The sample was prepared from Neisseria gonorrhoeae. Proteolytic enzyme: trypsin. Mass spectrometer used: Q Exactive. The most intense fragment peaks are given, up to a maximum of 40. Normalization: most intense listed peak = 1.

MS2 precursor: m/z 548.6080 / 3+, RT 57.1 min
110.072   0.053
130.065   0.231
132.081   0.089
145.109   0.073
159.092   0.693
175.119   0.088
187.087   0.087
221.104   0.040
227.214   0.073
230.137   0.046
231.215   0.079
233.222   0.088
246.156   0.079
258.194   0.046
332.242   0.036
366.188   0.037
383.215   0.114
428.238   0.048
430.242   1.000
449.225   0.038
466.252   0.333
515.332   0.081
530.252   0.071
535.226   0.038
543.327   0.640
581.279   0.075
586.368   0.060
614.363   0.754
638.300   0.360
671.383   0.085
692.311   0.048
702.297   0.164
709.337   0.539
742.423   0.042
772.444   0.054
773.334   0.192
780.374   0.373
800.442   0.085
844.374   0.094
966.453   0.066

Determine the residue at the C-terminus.
R (arginine).

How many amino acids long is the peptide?
Length: 14 residues.

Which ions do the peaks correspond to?
110.072 -> immonium H, 145.109 -> whole tag, 159.092 -> immonium W, 175.119 -> y1+, 246.156 -> y2+, 258.194 -> b1+, 366.188 -> y3-NH3+, 383.215 -> y3+, 430.242 -> b3+, 466.252 -> y4-CH4SO+, 515.332 -> a4+, 530.252 -> y4+, 543.327 -> b4+, 581.279 -> y5-CH4SO+, 586.368 -> a5+, 614.363 -> b5+, 638.300 -> y6-CH4SO+, 702.297 -> y6+, 709.337 -> y7-CH4SO+, 772.444 -> a6+, 773.334 -> y7+, 780.374 -> y8-CH4SO+, 800.442 -> b6+, 844.374 -> y8+, 966.453 -> y9-CH4SO+

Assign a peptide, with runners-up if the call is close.
(itraq4)-IGDLAWAAGDM(ox)HAR
Est. probability: 99%
Competing matches: none found

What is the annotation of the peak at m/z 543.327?
Peak at m/z 543.327, assigned b4+: the first 4 residues (IGDL), charge 1+.

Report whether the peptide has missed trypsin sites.
No missed cleavages.